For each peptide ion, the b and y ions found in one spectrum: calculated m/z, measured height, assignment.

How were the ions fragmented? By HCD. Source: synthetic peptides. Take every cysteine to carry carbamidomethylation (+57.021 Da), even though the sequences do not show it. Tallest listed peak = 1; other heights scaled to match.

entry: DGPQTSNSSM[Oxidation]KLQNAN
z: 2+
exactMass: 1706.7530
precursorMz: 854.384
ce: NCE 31
ms2:
- [133.06, 0.105, "y1"]
- [204.10, 0.124, "y2"]
- [270.11, 0.354, "b3"]
- [318.14, 0.660, "y3"]
- [398.17, 0.882, "b4"]
- [446.20, 0.504, "y4"]
- [499.21, 0.851, "b5"]
- [586.25, 0.123, "b6"]
- [687.38, 0.445, "y6"]
- [695.82, 0.195, "b13^2"]
- [768.36, 0.738, "y14^2"]
- [788.36, 0.824, "b15^2"]
- [834.41, 0.181, "y7"]
- [921.45, 0.423, "y8"]
- [1008.48, 0.666, "y9"]
- [1122.52, 0.568, "y10"]
- [1209.55, 1.000, "y11"]
- [1262.57, 0.767, "b12"]
- [1310.60, 0.768, "y12"]
- [1390.63, 0.193, "b13"]

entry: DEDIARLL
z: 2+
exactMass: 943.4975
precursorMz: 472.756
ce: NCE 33
ms2:
- [132.10, 0.352, "y1"]
- [245.08, 0.361, "b2"]
- [245.19, 0.385, "y2"]
- [360.10, 0.306, "b3"]
- [401.29, 0.098, "y3"]
- [472.32, 0.739, "y4"]
- [585.41, 0.306, "y5"]
- [700.44, 1.000, "y6"]
- [829.48, 0.059, "y7"]

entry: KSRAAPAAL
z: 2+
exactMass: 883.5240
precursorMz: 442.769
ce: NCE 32
ms2:
- [132.10, 0.774, "y1"]
- [203.14, 0.464, "y2"]
- [257.66, 0.053, "b5^2"]
- [306.18, 0.269, "b6^2"]
- [341.70, 0.767, "b7^2"]
- [371.23, 0.091, "y4"]
- [372.24, 0.051, "b3"]
- [377.22, 0.643, "b8^2"]
- [442.27, 0.038, "y5"]
- [443.27, 0.166, "b4"]
- [514.31, 0.415, "b5"]
- [611.36, 0.088, "b6"]
- [682.40, 1.000, "b7"]
- [753.44, 0.817, "b8"]
- [756.44, 0.181, "y8"]

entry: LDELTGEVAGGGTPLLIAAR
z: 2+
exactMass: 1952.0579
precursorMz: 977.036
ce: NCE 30
ms2:
- [175.12, 0.067, "y1"]
- [229.12, 0.145, "b2"]
- [246.16, 0.071, "y2"]
- [317.19, 0.198, "y3"]
- [358.16, 0.303, "b3"]
- [430.28, 0.118, "y4"]
- [471.24, 0.085, "b4"]
- [543.36, 0.048, "y5"]
- [572.29, 0.080, "b5"]
- [629.31, 0.071, "b6"]
- [753.50, 0.228, "y7"]
- [758.36, 0.112, "b7"]
- [854.55, 0.046, "y8"]
- [857.43, 0.082, "b8"]
- [862.98, 0.015, "y18^2"]
- [911.57, 0.115, "y9"]
- [928.46, 0.046, "b9"]
- [968.59, 0.221, "y10"]
- [1025.61, 0.841, "y11"]
- [1096.65, 1.000, "y12"]
- [1195.72, 0.439, "y13"]
- [1324.76, 0.102, "y14"]
- [1381.78, 0.337, "y15"]
- [1482.83, 0.198, "y16"]
- [1595.91, 0.013, "y17"]

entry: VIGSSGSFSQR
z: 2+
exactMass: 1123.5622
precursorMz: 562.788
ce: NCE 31
ms2:
- [175.12, 0.118, "y1"]
- [213.16, 0.237, "b2"]
- [270.18, 0.063, "b3"]
- [513.25, 0.059, "y10^2"]
- [537.28, 0.075, "y4"]
- [624.31, 0.054, "y5"]
- [681.33, 0.127, "y6"]
- [768.36, 0.191, "y7"]
- [912.42, 1.000, "y9"]
- [1025.50, 0.052, "y10"]

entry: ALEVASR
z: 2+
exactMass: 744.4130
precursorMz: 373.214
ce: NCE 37
ms2:
- [175.12, 0.627, "y1"]
- [185.13, 0.367, "b2"]
- [262.15, 0.157, "y2"]
- [314.17, 0.015, "b3"]
- [333.19, 0.482, "y3"]
- [432.26, 0.736, "y4"]
- [561.30, 1.000, "y5"]
- [674.38, 0.043, "y6"]

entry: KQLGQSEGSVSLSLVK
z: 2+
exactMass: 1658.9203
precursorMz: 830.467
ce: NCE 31
ms2:
- [147.11, 0.653, "y1"]
- [246.18, 0.769, "y2"]
- [257.16, 0.407, "b2"]
- [359.27, 0.287, "y3"]
- [370.24, 0.453, "b3"]
- [427.27, 0.059, "b4"]
- [446.30, 0.612, "y4"]
- [507.76, 0.063, "b10^2"]
- [551.28, 0.239, "b11^2"]
- [555.32, 0.274, "b5"]
- [559.38, 0.177, "y5"]
- [607.82, 0.042, "b12^2"]
- [646.41, 0.456, "y6"]
- [651.34, 0.330, "b13^2"]
- [745.48, 0.126, "y7"]
- [757.41, 0.285, "b15^2"]
- [766.42, 0.154, "y15^2"]
- [771.40, 0.236, "b7"]
- [832.51, 0.165, "y8"]
- [889.54, 0.635, "y9"]
- [915.45, 0.138, "b9"]
- [1014.52, 0.503, "b10"]
- [1018.58, 0.371, "y10"]
- [1101.55, 0.240, "b11"]
- [1105.61, 0.873, "y11"]
- [1214.64, 0.204, "b12"]
- [1233.67, 0.151, "y12"]
- [1290.69, 1.000, "y13"]
- [1301.67, 0.311, "b13"]
- [1403.77, 0.860, "y14"]
- [1414.75, 0.267, "b14"]
- [1513.82, 0.074, "b15"]
- [1531.83, 0.060, "y15"]

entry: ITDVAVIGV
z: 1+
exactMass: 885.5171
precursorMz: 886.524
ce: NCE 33
ms2:
- [175.11, 0.023, "y2"]
- [215.14, 0.165, "b2"]
- [288.19, 0.096, "y3"]
- [330.17, 0.577, "b3"]
- [429.23, 0.351, "b4"]
- [500.27, 1.000, "b5"]
- [599.34, 0.355, "b6"]
- [712.42, 0.024, "b7"]
- [769.45, 0.014, "b8"]

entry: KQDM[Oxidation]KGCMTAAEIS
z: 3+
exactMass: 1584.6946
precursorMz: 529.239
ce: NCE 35
ms2:
- [106.05, 1.000, "y1"]
- [219.13, 0.270, "y2"]
- [257.16, 0.048, "b2"]
- [372.19, 0.118, "b3"]
- [432.69, 0.031, "b7^2"]
- [498.21, 0.031, "b8^2"]
- [519.22, 0.052, "b4"]
- [548.73, 0.064, "b9^2"]
- [584.25, 0.233, "b10^2"]
- [607.76, 0.031, "y11^2"]
- [619.77, 0.304, "b11^2"]
- [647.32, 0.048, "b5"]
- [684.29, 0.265, "b12^2"]
- [704.34, 0.018, "b6"]
- [740.83, 0.014, "b13^2"]
- [864.37, 0.028, "b7"]
- [995.41, 0.027, "b8"]
- [1096.46, 0.016, "b9"]
- [1167.50, 0.012, "b10"]

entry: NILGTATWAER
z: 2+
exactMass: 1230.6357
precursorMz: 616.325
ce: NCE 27
ms2:
- [175.12, 0.037, "y1"]
- [228.13, 0.608, "b2"]
- [304.16, 0.016, "y2"]
- [341.22, 0.201, "b3"]
- [375.20, 0.034, "y3"]
- [398.24, 0.024, "b4"]
- [499.29, 0.014, "b5"]
- [502.76, 0.035, "y9^2"]
- [559.30, 0.011, "y10^2"]
- [561.28, 0.057, "y4"]
- [570.32, 0.010, "b6"]
- [662.33, 0.143, "y5"]
- [733.36, 0.145, "y6"]
- [834.41, 0.136, "y7"]
- [891.43, 0.859, "y8"]
- [1004.52, 1.000, "y9"]

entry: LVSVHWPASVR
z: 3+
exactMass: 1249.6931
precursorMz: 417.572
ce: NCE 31
ms2:
- [175.12, 0.061, "y1"]
- [213.16, 0.080, "b2"]
- [265.16, 0.023, "y5^2"]
- [274.19, 0.009, "y2"]
- [300.19, 0.003, "b3"]
- [358.20, 0.014, "y6^2"]
- [361.22, 0.034, "y3"]
- [410.23, 0.003, "b7^2"]
- [426.73, 0.293, "y7^2"]
- [432.26, 0.052, "y4"]
- [476.26, 0.021, "y8^2"]
- [519.78, 0.161, "y9^2"]
- [529.31, 1.000, "y5"]
- [536.32, 0.015, "b5"]
- [569.31, 0.096, "y10^2"]
- [715.39, 0.466, "y6"]
- [722.40, 0.003, "b6"]
- [819.45, 0.004, "b7"]
- [852.45, 0.096, "y7"]
- [951.52, 0.004, "y8"]
- [1038.55, 0.003, "y9"]